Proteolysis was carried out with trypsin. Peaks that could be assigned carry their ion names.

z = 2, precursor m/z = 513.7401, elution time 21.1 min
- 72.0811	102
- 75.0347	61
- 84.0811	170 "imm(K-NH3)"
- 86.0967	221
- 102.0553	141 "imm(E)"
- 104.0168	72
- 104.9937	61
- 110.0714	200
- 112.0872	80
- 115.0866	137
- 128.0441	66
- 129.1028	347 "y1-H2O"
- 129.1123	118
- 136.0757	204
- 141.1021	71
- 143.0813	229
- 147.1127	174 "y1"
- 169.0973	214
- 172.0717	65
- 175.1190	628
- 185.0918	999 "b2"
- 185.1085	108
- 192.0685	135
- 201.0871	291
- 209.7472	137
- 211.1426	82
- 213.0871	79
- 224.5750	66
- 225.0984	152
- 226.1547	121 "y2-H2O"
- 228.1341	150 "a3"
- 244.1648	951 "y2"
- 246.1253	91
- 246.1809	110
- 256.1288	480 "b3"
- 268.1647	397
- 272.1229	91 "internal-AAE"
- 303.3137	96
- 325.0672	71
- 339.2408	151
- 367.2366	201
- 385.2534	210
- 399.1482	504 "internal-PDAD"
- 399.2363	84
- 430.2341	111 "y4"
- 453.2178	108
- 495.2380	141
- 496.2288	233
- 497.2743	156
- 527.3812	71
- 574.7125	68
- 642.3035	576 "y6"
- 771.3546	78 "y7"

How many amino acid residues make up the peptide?
A total of 10 residues.

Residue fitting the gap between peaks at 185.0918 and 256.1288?
For a gap of 71.0370, the match is alanine (A), with residue mass 71.0371.

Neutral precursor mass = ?
Neutral mass: 1025.466 Da; formula: (m/z − 1.00728) × 2.

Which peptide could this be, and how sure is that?
1. (+42.01)-AAAEPDADPK: almost certain